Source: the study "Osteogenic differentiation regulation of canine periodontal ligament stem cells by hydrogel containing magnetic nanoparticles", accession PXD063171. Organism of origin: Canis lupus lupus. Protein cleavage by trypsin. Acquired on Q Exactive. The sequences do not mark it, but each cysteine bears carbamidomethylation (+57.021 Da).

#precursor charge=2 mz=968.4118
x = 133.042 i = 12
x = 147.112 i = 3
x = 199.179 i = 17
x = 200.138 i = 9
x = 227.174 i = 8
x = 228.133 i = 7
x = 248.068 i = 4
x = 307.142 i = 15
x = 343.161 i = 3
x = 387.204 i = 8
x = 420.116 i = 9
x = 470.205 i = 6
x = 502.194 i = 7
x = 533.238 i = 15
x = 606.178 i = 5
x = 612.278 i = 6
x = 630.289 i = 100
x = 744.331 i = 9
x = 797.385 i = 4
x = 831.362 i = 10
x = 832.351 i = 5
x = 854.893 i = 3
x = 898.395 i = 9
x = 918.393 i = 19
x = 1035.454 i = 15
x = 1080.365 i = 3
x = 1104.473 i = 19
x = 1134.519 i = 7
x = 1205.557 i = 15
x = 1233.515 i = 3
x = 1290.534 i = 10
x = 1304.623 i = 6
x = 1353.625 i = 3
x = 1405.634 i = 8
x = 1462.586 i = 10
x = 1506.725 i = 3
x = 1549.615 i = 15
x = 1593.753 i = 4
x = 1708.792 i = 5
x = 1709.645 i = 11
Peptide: LICSGDGEWSSNPPECK
Estimated probability: 99%
Elemental formula: C80H122N22O30S2; Calculated monoisotopic mass: 1934.8139 Da; Precursor mass error: -2.5 ppm; Matched intensity: 72%; Neutral mass: 1934.809 Da; Order taken from the database: G5-D6, P14-E15
Fragment assignments: 147.112: y1, 307.142: y2, 533.238: y4, 630.289: y5, 744.331: y6, 831.362: y7, 918.393: y8, 1104.473: y9, 1233.515: y10, 1290.534: y11, 1462.586: y13, 1549.615: y14, 1709.645: y15, 227.174: b2, 387.204: b3, 832.351: b8, 612.278: y5-H2O, 199.179: a2, 248.068: int. CS, 420.116: int. CSGD, 133.042: immonium C(cam)